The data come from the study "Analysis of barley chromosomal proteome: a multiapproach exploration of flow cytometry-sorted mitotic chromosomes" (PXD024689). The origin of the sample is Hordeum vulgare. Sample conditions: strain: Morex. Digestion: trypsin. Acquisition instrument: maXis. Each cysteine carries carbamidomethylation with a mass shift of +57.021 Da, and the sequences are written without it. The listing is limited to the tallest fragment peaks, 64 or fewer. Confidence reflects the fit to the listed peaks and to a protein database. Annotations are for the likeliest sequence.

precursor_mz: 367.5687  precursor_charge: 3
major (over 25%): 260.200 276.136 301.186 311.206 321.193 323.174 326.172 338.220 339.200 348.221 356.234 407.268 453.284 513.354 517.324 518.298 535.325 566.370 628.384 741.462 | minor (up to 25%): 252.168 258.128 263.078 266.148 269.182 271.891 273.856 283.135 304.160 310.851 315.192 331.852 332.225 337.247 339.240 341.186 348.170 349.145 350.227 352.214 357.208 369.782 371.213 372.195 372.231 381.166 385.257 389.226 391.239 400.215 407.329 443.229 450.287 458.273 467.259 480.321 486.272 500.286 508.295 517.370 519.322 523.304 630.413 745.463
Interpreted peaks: 260.200 y2 | 338.220 b3-18 | 339.200 b3-17 | 339.240 KIP internal | 356.234 b3 | 407.268 y3 | 453.284 b4 | 486.272 PLQF internal | 518.298 y4-17 | 535.325 y4 | 566.370 b5 | 745.463 y6
Suggested sequence: NKIPLQFIK
Confidence: 0.99
Modified residues: none
Chemical formula: C53H89N13O12
Theoretical neutral mass: 1099.6754 Da
Precursor mass error: +8.1 ppm
Neutral mass: 1099.684 Da